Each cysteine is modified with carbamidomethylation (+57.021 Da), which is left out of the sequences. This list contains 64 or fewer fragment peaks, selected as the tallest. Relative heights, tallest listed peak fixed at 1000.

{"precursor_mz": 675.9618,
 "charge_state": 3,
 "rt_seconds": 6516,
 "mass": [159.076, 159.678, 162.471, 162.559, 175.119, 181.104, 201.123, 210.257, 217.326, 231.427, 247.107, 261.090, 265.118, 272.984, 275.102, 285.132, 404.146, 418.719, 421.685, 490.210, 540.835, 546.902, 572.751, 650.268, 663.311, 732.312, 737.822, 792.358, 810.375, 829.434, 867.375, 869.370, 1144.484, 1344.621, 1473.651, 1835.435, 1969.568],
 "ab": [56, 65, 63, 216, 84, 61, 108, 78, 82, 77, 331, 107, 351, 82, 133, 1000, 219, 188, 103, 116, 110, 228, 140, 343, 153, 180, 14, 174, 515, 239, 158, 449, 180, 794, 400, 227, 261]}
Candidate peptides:
1. EYEMESLFQHYCYAR: high, 90%
Chemical formula: C90H124N22O28S2; Error: +11.8 ppm; Share of listed intensity explained: 53%; Bonds covered: 8 of 14; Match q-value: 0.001; Source protein: Xaa-Pro dipeptidase (LOC113118101, A0A6P6RBH2); Position in protein: 220-234; Residues the ladder does not order: E1-Y2, E3-M4, S6-L7, F8-Q9, C12-A14
Labelled peaks: 175.119 (y1), 285.132 (y4++), 732.312 (y5), 869.370 (y6), 1144.484 (y8), 572.751 (y8++), 1344.621 (y10), 1473.651 (y11), 867.375 (y13++), 275.102 (b2-H2O), 404.146 (b3-H2O), 265.118 (a2), 201.123 (internal SL), 261.090 (internal EM)

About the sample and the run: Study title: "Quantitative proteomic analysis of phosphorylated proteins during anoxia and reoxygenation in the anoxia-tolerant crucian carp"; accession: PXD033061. The sample analysed here came from Carassius carassius. The sample: material: brain; extract: phosphopeptides (TiO2 enrichment). Proteolysis: trypsin. Instrument: Q Exactive.